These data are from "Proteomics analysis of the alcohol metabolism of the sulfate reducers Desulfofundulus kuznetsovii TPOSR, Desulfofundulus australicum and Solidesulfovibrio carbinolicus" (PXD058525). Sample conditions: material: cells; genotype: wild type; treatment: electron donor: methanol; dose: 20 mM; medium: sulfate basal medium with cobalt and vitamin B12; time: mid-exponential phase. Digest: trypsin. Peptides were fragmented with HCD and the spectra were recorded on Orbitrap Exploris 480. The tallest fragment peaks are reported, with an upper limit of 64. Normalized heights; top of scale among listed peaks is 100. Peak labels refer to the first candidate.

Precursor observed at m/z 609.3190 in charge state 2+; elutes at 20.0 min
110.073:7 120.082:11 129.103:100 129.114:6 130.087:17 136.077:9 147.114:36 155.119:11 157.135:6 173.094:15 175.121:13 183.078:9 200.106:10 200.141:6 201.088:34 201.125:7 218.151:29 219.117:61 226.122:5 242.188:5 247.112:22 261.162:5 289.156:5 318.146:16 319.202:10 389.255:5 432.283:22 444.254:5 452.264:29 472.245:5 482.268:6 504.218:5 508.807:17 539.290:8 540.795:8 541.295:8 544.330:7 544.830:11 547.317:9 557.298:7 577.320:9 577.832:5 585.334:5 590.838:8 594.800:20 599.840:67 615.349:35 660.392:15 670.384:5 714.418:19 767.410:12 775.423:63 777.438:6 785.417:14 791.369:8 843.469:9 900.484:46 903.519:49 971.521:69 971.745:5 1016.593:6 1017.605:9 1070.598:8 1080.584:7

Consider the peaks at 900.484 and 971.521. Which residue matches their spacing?
The gap is 71.037, which matches alanine (A), residue mass 71.037.

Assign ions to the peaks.
175.12  y1 +R
389.26  y3 +TL
615.35  y5 +PE
714.42  y6 +V
843.47  y7 +E
900.48  y8 +G
971.52  y9 +A
1070.60  y10 +V
247.11  b2 +M[+15.9949]V
318.15  b3 +A
504.22  b5 +GE
539.29  b6-CH4SO
219.12  a2
577.32  prec-CH4SO²⁺
129.11  immonium R

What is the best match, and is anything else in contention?
M[+15.9949]VAGEVPETLR, probability 99%

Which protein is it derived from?
Clp protease ClpC (C3Y92_06035, A0A4P6HI48, Solidesulfovibrio carbinolicus), residues 327 to 337.

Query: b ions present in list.
b2, b3 and b5.

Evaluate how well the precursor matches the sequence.
The calculated m/z equals 609.3134; accordingly, the error equals +9.3 ppm.

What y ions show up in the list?
y1, y3, y5, y6, y7, y8, y9 and y10.